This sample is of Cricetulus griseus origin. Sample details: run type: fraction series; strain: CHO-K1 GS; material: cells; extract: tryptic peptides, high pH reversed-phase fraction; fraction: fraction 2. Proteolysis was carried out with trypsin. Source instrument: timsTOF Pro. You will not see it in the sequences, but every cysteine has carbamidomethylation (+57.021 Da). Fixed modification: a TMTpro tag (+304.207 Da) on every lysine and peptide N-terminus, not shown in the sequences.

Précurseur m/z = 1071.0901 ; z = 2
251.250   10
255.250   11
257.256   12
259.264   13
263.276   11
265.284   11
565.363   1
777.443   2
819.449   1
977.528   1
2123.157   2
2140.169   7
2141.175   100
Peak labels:
565.363  y2
777.443  y4
977.528  y6
819.449  b5
2141.175  prec
Matches:
1. TGQEVVFVAEPDNK 90%
Molecular formula: C83[13C]14H155N19[15N]4O30
Monoisotopic mass: 2140.1661 Da
Intensity explained: 58%
Cleavages seen: 4 of 13
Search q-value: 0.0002
Order not fixed by the main ion series: T1-V5, V6-V8, A9-E10, P11-D12, N13-K14